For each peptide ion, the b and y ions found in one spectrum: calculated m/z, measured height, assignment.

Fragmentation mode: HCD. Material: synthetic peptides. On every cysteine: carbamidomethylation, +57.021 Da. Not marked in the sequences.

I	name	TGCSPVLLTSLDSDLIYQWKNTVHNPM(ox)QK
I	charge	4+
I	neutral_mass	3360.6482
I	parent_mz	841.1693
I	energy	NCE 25
147.11; 24 (y1)
159.08; 32 (b2)
319.11; 67 (b3)
406.14; 37 (b4)
519.26; 24 (y4)
602.26; 33 (b6)
606.81; 19 (y10++)
633.30; 28 (y5)
699.85; 19 (y11++)
715.34; 62 (b7)
770.36; 35 (y6)
828.43; 47 (b8)
845.41; 100 (y13++)
845.42; 100 (y21+++)
883.11; 22 (y22+++)
901.95; 20 (y14++)
910.46; 14 (b24+++)
929.48; 16 (b9)
958.50; 30 (y15++)
970.48; 24 (y8)
986.18; 38 (y25+++)
1016.51; 73 (b10)
1059.53; 29 (y17++)
1084.52; 34 (y9)
1117.04; 62 (y18++)
1139.57; 22 (b20++)
1173.58; 29 (y19++)
1212.62; 19 (y10)
1217.10; 40 (y20++)
1267.62; 47 (y21++)

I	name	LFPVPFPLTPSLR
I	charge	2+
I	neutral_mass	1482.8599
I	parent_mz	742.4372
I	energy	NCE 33
175.12; 27 (y1)
261.16; 45 (b2)
358.21; 29 (b3)
392.24; 40 (y7++)
457.28; 10 (b4)
465.77; 9 (y8++)
472.29; 8 (y4)
514.30; 46 (y9++)
563.83; 5 (y10++)
573.34; 5 (y5)
612.36; 9 (y11++)
686.42; 4 (y6)
783.47; 58 (y7)
930.54; 9 (y8)
1027.59; 100 (y9)
1223.71; 20 (y11)

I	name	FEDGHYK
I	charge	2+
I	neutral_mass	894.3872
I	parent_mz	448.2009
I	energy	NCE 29
147.11; 24 (y1)
277.12; 27 (b2)
310.18; 26 (y2)
447.24; 6 (y3)
504.26; 29 (y4)
586.23; 6 (b5)
619.28; 100 (y5)
748.33; 81 (y6)

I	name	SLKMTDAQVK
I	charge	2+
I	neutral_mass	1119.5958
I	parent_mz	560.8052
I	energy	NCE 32
147.11; 18 (y1)
201.12; 12 (b2)
246.18; 15 (y2)
329.22; 6 (b3)
374.19; 2 (b7++)
374.24; 5 (y3)
438.22; 2 (b8++)
445.28; 28 (y4)
460.26; 17 (b4)
460.75; 87 (y8++)
517.29; 7 (y9++)
560.30; 30 (y5)
661.35; 56 (y6)
676.33; 9 (b6)
747.37; 5 (b7)
792.39; 100 (y7)
875.43; 8 (b8)
920.49; 39 (y8)
974.50; 3 (b9)

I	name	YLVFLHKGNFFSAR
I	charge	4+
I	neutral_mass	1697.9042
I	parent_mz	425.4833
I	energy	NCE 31
175.12; 31 (y1)
240.63; 2 (y4++)
246.16; 10 (y2)
277.15; 17 (b2)
333.19; 100 (y3)
376.22; 2 (b3)
387.22; 1 (b6++)
392.88; 3 (y10+++)
441.90; 6 (y11+++)
463.75; 11 (y8++)
474.93; 4 (y12+++)
480.26; 29 (y4)
532.28; 50 (y9++)
536.80; 1 (b9++)
588.82; 22 (y10++)
627.32; 6 (y5)
662.35; 28 (y11++)
711.89; 5 (y12++)
741.37; 2 (y6)
798.39; 27 (y7)
926.48; 23 (y8)
1063.54; 3 (y9)

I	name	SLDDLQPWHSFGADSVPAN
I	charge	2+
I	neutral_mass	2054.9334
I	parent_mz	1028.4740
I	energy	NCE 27
133.06; 3 (y1)
201.12; 1 (b2)
204.10; 7 (y2)
301.15; 100 (y3)
316.15; 1 (b3)
400.22; 2 (y4)
431.18; 3 (b4)
544.26; 3 (b5)
672.32; 4 (b6)
673.32; 1 (y7)
727.84; 1 (b13++)
769.37; 1 (b7)
785.35; 1 (b14++)
828.87; 2 (b15++)
878.40; 1 (b16++)
926.93; 1 (b17++)
955.45; 1 (b8)
1092.51; 3 (b9)
1101.50; 1 (y11)
1179.54; 2 (b10)
1326.61; 2 (b11)
1383.63; 1 (b12)
1384.63; 5 (y13)
1454.67; 2 (b13)
1569.70; 3 (b14)
1656.73; 4 (b15)
1755.80; 19 (b16)

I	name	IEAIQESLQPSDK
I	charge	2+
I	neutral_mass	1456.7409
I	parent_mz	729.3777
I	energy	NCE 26
147.11; 3 (y1)
243.13; 54 (b2)
262.14; 4 (y2)
314.17; 81 (b3)
349.17; 4 (y3)
427.26; 14 (b4)
446.22; 100 (y4)
452.22; 1 (y8++)
516.25; 7 (y9++)
555.31; 6 (b5)
572.80; 3 (y10++)
574.28; 10 (y5)
608.31; 2 (y11++)
672.84; 2 (y12++)
684.36; 5 (b6)
687.37; 7 (y6)
771.39; 4 (b7)
774.40; 23 (y7)
884.47; 3 (b8)
903.44; 31 (y8)
1012.53; 7 (b9)
1031.50; 47 (y9)
1109.58; 1 (b10)
1144.58; 15 (y10)
1215.62; 26 (y11)
1344.66; 3 (y12)

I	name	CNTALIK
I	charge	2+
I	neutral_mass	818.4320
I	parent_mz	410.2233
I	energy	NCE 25
147.11; 100 (y1)
260.20; 51 (y2)
275.08; 27 (b2)
373.28; 26 (y3)
376.13; 9 (b3)
444.32; 28 (y4)
447.17; 14 (b4)
545.37; 66 (y5)
560.25; 21 (b5)
659.41; 38 (y6)
673.33; 2 (b6)

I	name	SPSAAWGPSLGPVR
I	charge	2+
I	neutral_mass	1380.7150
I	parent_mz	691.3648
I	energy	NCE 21
175.12; 4 (y1)
185.09; 5 (b2)
272.12; 4 (b3)
343.16; 10 (b4)
371.24; 3 (y3)
414.20; 48 (b5)
428.26; 14 (y4)
484.77; 2 (y9++)
520.29; 3 (y10++)
541.35; 3 (y5)
555.81; 1 (y11++)
599.32; 6 (y12++)
600.28; 44 (b6)
647.85; 7 (y13++)
657.30; 27 (b7)
725.43; 44 (y7)
782.45; 100 (y8)
841.38; 1 (b9)
954.47; 8 (b10)
968.53; 67 (y9)
1011.49; 3 (b11)
1039.57; 25 (y10)
1110.61; 6 (y11)
1197.64; 8 (y12)
1207.61; 3 (b13)

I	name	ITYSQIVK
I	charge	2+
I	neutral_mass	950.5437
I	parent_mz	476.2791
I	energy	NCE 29
147.11; 13 (y1)
215.14; 46 (b2)
244.17; 1 (y4++)
246.18; 11 (y2)
359.27; 10 (y3)
369.21; 4 (y6++)
378.20; 1 (b3)
419.74; 2 (y7++)
487.32; 6 (y4)
574.36; 37 (y5)
593.29; 7 (b5)
706.38; 1 (b6)
737.42; 100 (y6)
838.47; 73 (y7)

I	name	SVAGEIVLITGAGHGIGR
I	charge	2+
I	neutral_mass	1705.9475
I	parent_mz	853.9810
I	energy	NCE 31
175.12; 2 (y1)
187.11; 14 (b2)
232.14; 8 (y2)
258.14; 7 (b3)
315.17; 5 (b4)
345.22; 2 (y3)
402.25; 9 (y4)
413.22; 1 (y9++)
444.21; 25 (b5)
469.76; 3 (y10++)
526.30; 4 (y11++)
557.29; 16 (b6)
575.84; 5 (y12++)
596.33; 15 (y6)
632.38; 6 (y13++)
656.36; 12 (b7)
667.36; 10 (y7)
696.90; 2 (y14++)
724.38; 51 (y8)
725.41; 9 (y15++)
760.93; 8 (y16++)
769.45; 7 (b8)
825.43; 100 (y9)
882.53; 2 (b9)
938.52; 84 (y10)
983.58; 1 (b10)
1051.60; 98 (y11)
1150.67; 81 (y12)
1263.75; 30 (y13)
1305.72; 1 (b14)
1362.74; 1 (b15)
1392.80; 4 (y14)
1449.82; 8 (y15)
1475.82; 2 (b16)
1520.85; 8 (y16)

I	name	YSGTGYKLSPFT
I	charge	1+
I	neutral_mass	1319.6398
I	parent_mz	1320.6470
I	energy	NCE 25
466.19; 1 (b5)
629.26; 6 (b6)
692.40; 10 (y6)
757.35; 15 (b7)
855.46; 3 (y7)
870.44; 50 (b8)
912.48; 4 (y8)
957.47; 100 (b9)
1013.53; 2 (y9)
1054.52; 2 (b10)
1070.55; 7 (y10)
1157.58; 1 (y11)
1201.59; 18 (b11)